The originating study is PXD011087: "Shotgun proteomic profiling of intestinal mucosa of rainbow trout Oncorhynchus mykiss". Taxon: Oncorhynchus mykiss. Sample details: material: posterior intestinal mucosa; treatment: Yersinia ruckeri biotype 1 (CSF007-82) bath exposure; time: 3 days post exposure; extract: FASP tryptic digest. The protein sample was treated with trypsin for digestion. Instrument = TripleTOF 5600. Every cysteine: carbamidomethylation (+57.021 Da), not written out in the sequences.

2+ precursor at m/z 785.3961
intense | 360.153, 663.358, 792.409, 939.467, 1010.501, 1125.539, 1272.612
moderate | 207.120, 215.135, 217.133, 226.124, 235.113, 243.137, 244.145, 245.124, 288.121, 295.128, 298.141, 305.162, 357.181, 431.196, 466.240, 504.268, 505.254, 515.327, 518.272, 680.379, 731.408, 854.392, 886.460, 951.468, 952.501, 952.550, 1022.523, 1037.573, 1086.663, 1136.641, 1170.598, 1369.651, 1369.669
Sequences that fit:
1. ISPFDAFEGGLNFR [90%]
Theoretical neutral mass: 1568.7623 Da
Intensity explained: 51%
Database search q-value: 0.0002
Observed mass: 1568.778 Da
Residues the ladder does not order: I1-S2, G9-R14
Fragment assignments: y10 = 1125.539, y8 = 939.467, y6 = 663.358, y7 = 792.409, y9 = 1010.501, y11 = 1272.612, int PFD = 360.153, y12 = 1369.651, int PFDA = 431.196, y2-NH3 = 305.162